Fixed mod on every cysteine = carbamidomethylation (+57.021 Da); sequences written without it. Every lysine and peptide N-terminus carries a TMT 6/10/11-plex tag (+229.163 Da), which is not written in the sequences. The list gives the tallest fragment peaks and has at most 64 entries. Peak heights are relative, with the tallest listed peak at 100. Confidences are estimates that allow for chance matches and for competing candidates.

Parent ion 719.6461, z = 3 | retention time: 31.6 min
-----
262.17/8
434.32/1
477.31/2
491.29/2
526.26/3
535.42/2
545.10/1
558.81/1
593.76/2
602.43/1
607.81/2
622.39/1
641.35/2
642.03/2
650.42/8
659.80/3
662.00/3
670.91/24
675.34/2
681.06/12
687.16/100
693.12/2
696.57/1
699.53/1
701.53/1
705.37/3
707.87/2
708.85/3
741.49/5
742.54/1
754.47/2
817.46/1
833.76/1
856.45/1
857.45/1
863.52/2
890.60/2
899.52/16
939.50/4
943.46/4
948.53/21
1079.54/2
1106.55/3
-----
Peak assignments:
| m/z | ion |
|---|---|
| 262.17 | y2 +SR |
| 741.49 | y6 |
| 943.46 | y8 +SD |
| 1106.55 | y9 +Y |
| 670.91 | y11 2+ +PH |
| 754.47 | y12 2+ +S[Phospho] |
| 535.42 | b3 +GFT |
| 650.42 | b4 +D |
| 526.26 | b7 2+ +S[Phospho]PH |
| 708.85 | b10 2+ +YSD |
| 948.53 | b14 2+ |
| 705.37 | y12-H3PO4 2+ |
| 477.31 | b7-H3PO4 2+ |
| 659.80 | b10-H3PO4 2+ |
| 899.52 | b14-H3PO4 2+ |
| 939.50 | b14-H2O 2+ |
| 687.16 | precursor-H3PO4 3+ |
| 742.54 | y6 iso1 |
Top hit: GFTDS[Phospho]PHYSDHLNDSR
Certainty: very high
Competing matches: none
Calculated monoisotopic mass: 2155.9163 Da
Share of listed intensity explained: 80%
Bond coverage: 7 of 15
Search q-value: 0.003
Source protein: Transcription factor 12 (TCF12, Q99081)
Taxon: Homo sapiens

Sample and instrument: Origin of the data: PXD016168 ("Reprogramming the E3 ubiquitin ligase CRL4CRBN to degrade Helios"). Sample source (organism): Homo sapiens. Recorded for this sample: run type: fraction series; strain: Jurkat; material: cells; health: T-cell acute lymphoblastic leukemia cell line; time: 4 hours; tmt channels: vehicle (DMSO) x3, ALV1 1 µM, ALV2 1 µM; fraction: 16. The digestion used trypsin. Mass spectrometer: Orbitrap Fusion Lumos. Fragmentation method: CID. Fragment tolerance: 0.5 m/z.